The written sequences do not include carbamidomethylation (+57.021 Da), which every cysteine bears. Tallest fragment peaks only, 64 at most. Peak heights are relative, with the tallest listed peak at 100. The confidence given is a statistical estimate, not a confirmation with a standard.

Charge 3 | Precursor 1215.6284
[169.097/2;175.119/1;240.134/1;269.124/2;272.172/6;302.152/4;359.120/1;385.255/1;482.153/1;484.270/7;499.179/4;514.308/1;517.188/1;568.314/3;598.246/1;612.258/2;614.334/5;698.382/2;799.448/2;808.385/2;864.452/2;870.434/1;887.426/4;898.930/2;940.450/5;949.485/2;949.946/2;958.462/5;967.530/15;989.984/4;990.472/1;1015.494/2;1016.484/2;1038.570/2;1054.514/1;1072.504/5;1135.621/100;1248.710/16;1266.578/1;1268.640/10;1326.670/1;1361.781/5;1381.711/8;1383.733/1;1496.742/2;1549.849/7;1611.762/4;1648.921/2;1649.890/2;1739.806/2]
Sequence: LGLMAQTGDAGGPVIDDQGTVVGMLLPAPATGQQLPR
Reliability: confident
Chemical formula: C157H262N44O51S2
Monoisotopic mass: 3643.8702 Da
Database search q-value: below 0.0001
Protein match: Peptidoglycan binding domain protein (SPO1354, Q5LTQ9)
Fragment ions: 1135.621 is y11+ | 1248.710 is y12+ | 967.530 is y9+ | 1268.640 is b14+ | 1381.711 is b15+ | 484.270 is y9++ | 1549.849 is y15+ | 272.172 is y2+ | 1361.781 is y13+ | 1072.504 is b12+ | 614.334 is b6+ | 958.462 is b10+ | 940.450 is b10-H2O+ | 887.426 is b9+ | 302.152 is internal-GLM | 1611.762 is b17+ | 568.314 is y11++ | 1496.742 is b16+ | 1038.570 is y10+ | 1648.921 is y16+ | 799.448 is y7+ | 169.097 is internal-PA | 1015.494 is b11+ | 1739.806 is b18+ | 240.134 is internal-APA | 1054.514 is b12-H2O+ | 175.119 is y1+ | 385.255 is y3+ | 359.120 is internal-DDQ

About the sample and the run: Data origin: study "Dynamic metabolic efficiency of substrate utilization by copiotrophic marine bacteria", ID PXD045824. The study's record names Alteromonas macleodii and Ruegeria pomeroyi DSS-3. Two copiotrophic marine bacteria, Ruegeria pomeroyi DSS-3 and Alteromonas macleodii MIT1002, were grown in batch culture on glucose, acetate, or both at equal carbon equivalents. Growth, uptake, respiration and gene and protein expression were followed through the growth cycle to understand determinants of bacterial growth and carbon use efficiency. Proteomes of biological triplicates were measured by label-free LC-MS/MS. Recorded for this sample: strain: DSS-3; material: cells; medium: acetate. Digest: trypsin. The instrument was Orbitrap Fusion.